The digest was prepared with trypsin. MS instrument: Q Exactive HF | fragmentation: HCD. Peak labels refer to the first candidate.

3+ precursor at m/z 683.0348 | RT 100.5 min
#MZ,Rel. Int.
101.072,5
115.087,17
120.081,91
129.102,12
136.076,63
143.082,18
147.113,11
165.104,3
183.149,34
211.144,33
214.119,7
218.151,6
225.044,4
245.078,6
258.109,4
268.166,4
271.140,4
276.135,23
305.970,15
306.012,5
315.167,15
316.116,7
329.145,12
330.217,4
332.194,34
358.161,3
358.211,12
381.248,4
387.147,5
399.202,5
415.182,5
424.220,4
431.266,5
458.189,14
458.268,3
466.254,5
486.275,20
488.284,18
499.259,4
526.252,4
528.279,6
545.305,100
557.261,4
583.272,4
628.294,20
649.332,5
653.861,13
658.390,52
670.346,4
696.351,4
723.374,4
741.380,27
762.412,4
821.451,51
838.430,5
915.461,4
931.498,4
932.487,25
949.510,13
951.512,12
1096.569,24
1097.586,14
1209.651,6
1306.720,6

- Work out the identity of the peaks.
  y1 = 147.113; y2 = 218.151; y3 = 332.194; y4 = 431.266; y5 = 488.284; y6 = 545.305; y7 = 658.390; y8 = 821.451; y9 = 949.510; y10 = 1096.569; y11 = 1209.651; y12 = 1306.720; y12(2+) = 653.861; b2 = 143.082; b3 = 214.119; b4 = 329.145; b5 = 458.189; b7 = 628.294; b8 = 741.380; b9 = 838.430; b10 = 951.512; y1-H2O = 129.102; y3-NH3 = 315.167; y6-NH3 = 528.279; y9-NH3 = 932.487; b8-H2O = 723.374; a2 = 115.087; int. LP-CO = 183.149; int. LP = 211.144; int. DE = 245.078; int. AAD = 258.109; int. GLP = 268.166; int. GVN = 271.140; int. FQ = 276.135; int. ADE = 316.116; int. DEI = 358.161; int. PLF = 358.211; int. IGLP = 381.248; int. DEIG = 415.182; int. PLFQ = 486.275; int. PLFQY = 649.332; Imm-Q = 101.072; Imm-F = 120.081; Imm-Y = 136.076

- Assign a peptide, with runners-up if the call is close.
  AAADEIGLPLFQYLGGVNAK
Confidence: 0.99